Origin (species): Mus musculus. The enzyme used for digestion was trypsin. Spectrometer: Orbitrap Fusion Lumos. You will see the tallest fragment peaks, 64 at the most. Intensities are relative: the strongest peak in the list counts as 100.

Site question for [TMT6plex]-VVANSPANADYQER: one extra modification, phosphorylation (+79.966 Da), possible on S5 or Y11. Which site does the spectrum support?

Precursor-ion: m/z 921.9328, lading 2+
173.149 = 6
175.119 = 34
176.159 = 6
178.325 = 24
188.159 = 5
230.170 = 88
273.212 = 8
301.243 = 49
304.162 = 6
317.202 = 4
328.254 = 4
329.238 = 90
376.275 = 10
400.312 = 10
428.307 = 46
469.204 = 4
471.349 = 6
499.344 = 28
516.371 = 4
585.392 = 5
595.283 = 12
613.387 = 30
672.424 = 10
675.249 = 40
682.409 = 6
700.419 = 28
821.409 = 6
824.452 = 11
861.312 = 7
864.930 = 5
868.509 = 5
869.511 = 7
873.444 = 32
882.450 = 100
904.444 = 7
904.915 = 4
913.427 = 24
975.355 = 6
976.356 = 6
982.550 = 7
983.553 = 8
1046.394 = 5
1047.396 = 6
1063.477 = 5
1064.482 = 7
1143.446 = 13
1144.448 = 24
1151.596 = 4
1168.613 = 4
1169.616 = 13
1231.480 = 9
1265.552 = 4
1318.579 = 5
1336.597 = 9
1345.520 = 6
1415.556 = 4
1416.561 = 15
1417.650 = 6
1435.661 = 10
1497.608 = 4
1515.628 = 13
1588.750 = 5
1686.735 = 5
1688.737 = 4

Y11 is the modified position, so the peptide reads [TMT6plex]-VVANSPANADY[Phospho]QER. The modification must be on Y11, not on S5, to fit y4 at 675.249, b5 at 700.419 and y9 at 1143.446.

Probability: 99%
Fragment assignments:
y1: 175.119
tag ion: 230.170
a1: 301.243
y2: 304.162
b1: 329.238
a2: 400.312
b2: 428.307
int PANAD: 469.204
a3: 471.349
b3: 499.344
a4: 585.392
b4: 613.387
a5: 672.424
y4: 675.249
b5-H2O: 682.409
b5: 700.419
y6: 861.312
b7: 868.509
p-NH3²⁺: 913.427
y7: 975.355
y7 isotope: 976.356
b8: 982.550
b8 isotope: 983.553
y8: 1046.394
y8 isotope: 1047.396
y9: 1143.446
b10-NH3: 1151.596
b10: 1168.613
y12: 1415.556
y13-NH3: 1497.608